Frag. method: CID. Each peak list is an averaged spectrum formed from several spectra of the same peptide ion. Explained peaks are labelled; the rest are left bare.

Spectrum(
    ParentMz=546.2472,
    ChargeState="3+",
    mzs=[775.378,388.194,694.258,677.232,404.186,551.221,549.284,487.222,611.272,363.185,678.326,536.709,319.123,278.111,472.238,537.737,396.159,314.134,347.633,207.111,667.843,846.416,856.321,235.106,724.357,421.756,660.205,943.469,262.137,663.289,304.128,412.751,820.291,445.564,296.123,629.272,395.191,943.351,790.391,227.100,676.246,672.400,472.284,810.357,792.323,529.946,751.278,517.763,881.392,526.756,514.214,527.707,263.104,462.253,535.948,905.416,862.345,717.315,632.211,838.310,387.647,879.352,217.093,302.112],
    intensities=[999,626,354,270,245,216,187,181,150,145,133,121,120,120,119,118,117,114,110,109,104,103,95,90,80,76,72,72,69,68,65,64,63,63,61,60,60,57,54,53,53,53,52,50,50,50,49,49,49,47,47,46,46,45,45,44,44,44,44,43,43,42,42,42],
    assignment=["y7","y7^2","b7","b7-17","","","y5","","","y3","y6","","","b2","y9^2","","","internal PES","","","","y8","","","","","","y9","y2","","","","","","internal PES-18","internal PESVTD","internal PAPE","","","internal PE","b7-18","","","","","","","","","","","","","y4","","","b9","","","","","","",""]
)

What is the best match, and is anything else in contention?
YNMGNGGPAPESVTDK [secure]